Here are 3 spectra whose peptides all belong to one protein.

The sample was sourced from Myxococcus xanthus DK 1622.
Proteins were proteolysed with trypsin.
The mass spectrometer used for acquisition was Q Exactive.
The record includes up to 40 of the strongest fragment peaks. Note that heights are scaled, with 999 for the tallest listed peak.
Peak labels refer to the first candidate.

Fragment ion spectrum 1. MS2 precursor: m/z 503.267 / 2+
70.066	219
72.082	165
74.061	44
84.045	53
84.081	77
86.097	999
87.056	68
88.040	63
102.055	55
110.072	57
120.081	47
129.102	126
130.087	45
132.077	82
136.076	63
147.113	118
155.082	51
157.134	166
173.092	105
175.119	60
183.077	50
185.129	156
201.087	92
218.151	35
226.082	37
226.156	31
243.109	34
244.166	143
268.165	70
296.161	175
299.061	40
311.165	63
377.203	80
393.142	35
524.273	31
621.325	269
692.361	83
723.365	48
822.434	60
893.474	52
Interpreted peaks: y1 +K 147.113 | y3 +TE 377.203 | y4 +F 524.273 | y5 +P 621.325 | y5++ 311.165 | y6 +A 692.361 | b2 +EA 201.087 | y1-H2O 129.102 | y1-NH3 130.087 | b2-H2O 183.077 | b3-H2O 296.161 | a1 102.055 | a2 173.092 | int(AL-CO) 157.134 | int(AL) 185.129 | imm. P 70.066 | imm. T 74.061 | imm. E-H2O 84.045 | imm. K-NH3 84.081 | imm. L/I 86.097 | imm. F 120.081
Call: EALAPFTEK
How sure: 0.99

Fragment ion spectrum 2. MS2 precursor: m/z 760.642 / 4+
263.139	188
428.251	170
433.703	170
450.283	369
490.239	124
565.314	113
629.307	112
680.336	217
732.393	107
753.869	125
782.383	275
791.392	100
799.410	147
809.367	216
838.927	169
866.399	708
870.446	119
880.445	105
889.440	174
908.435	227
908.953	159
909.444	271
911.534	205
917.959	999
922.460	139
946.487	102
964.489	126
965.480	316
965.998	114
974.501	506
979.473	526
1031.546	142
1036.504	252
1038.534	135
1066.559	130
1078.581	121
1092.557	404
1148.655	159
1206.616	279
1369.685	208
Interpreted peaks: y3 +FRK 450.283 | y4 +D 565.314 | y5 +D 680.336 | y7 +GE 866.399 | y7++ 433.703 | y9 +AV 1036.504 | y11 +GI 1206.616 | y12 +Y 1369.685 | y13++ +H 753.869 | y14++ +G 782.383 | y15++ +L 838.927 | y16++ +T 889.440 | y17++ +G 917.959 | y18++ +L 974.501 | y20++ +AL 1066.559 | b4 428.251 | b8 908.435 | b9 +A 979.473 | b9++ 490.239 | b10 +L 1092.557 | y16-H2O++ 880.445 | y17-NH3++ 909.444 | b17-NH3++ 908.953 | b21-H2O++ 1078.581
Call: GLKEYSTEALLGTLGHYGIAVGEDDFRK
How sure: 0.99

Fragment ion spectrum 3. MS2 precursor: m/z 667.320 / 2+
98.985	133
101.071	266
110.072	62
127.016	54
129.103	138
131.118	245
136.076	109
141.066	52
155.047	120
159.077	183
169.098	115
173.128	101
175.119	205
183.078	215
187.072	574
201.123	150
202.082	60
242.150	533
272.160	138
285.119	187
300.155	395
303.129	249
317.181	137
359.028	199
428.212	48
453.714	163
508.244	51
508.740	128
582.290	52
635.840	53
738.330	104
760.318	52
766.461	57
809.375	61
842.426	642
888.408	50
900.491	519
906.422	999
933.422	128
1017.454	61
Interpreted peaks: y4 508.244 | y6 +TE 738.330 | y7 +A 809.375 | y8 +P 906.422 | y8++ 453.714 | b2 +GE 187.072 | b3 +L 300.155 | b4 +Q 428.212 | y1-H2O 129.103 | y8-CH4SO 842.426 | y8-H2O 888.408 | y9-NH3 1017.454 | y9-H2O++ 508.740 | a2 159.077 | a3 272.160 | imm. Q 101.071
Call: GELQPATEDM(ox)VK
How sure: 0.99

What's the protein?
Uncharacterized protein (MXAN_1453, Q1DCB3).

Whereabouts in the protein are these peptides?
GLKEYSTEALLGTLGHYGIAVGEDDFRK (28-55), EALAPFTEK (156-164), GELQPATEDMVK (212-223).

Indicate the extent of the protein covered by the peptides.
Of 317 residues, they cover 49 (15%).